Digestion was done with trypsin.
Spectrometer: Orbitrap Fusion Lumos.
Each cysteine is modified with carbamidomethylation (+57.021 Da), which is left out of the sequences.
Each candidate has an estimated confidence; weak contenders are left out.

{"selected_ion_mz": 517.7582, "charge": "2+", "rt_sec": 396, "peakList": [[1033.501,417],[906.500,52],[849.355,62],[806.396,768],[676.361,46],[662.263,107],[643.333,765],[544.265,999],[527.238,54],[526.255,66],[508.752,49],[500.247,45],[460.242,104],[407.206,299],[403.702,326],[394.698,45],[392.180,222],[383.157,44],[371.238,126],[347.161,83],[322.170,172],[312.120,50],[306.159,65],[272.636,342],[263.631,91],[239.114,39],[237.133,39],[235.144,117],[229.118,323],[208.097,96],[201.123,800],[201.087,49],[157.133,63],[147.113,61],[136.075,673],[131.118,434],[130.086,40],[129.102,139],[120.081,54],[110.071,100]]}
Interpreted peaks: 306.159 y2, 407.206 y3, 544.265 y4, 272.636 y4^2+, 643.333 y5, 322.170 y5^2+, 806.396 y6, 403.702 y6^2+, 460.242 y7^2+, 229.118 b2, 392.180 b3, 526.255 y4-H2O, 527.238 y4-NH3, 263.631 y4-H2O^2+, 394.698 y6-H2O^2+, 201.123 a2, 508.752 p-H2O^2+, 237.133 VH internal, 239.114 HT internal, 110.071 imm. H, 136.075 imm. Y
Sequence: DLYVHTMR (confidence 0.99)
Precursor error: +0.3 ppm; Intensity explained: 75%; Backbone bonds with an ion: 6 of 7; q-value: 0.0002; Order not fixed by the main ion series: M7-R8